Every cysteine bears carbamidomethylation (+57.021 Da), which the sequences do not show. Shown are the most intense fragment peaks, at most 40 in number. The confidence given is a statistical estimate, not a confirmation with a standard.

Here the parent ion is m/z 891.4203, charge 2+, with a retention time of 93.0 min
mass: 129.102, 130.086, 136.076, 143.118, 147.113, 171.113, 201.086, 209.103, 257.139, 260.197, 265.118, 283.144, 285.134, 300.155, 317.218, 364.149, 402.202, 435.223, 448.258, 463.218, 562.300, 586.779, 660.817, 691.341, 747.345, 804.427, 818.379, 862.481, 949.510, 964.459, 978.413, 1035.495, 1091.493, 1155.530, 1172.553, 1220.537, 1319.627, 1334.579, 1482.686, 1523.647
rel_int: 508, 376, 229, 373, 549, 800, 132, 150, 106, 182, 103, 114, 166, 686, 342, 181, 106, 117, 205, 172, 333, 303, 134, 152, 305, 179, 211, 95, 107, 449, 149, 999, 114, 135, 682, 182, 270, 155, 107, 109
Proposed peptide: VAEYFHACLENMGLK - very strong
Modifications: only the fixed ones | Molecular formula: C79H120N20O23S2 | Calculated monoisotopic mass: 1780.8277 Da | Precursor mass error: -0.9 ppm | Explained intensity: 93% | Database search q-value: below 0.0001 | Neutral mass: 1780.826 Da | Residues the ladder does not order: V1-A2
Annotated peaks: y_1-H2O at 129.10, y_1-NH3 at 130.09, imm. Y at 136.08, a_2 at 143.12, y_1 at 147.11, b_2 at 171.11, internal AE at 201.09, internal HA at 209.10, internal FH-CO at 257.14, y_2 at 260.20, internal FH at 285.13, b_3 at 300.16, y_3 at 317.22, internal AEY at 364.15, a_4 at 435.22, y_4 at 448.26, b_4 at 463.22, y_5 at 562.30, y_10++ at 586.78, y_6 at 691.34, b_6 at 747.35, y_7 at 804.43, b_7 at 818.38, y_8 at 964.46, b_8 at 978.41, y_9 at 1035.50, b_9 at 1091.49, y_10-NH3 at 1155.53, y_10 at 1172.55, b_10 at 1220.54, y_11 at 1319.63, b_11 at 1334.58, y_12 at 1482.69

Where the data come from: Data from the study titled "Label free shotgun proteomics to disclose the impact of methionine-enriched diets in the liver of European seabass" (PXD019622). Taxon: Dicentrarchus labrax. Conditions of this sample: material: liver; time: 85 days of feeding. The protease used was trypsin. The measurements were made on Q Exactive.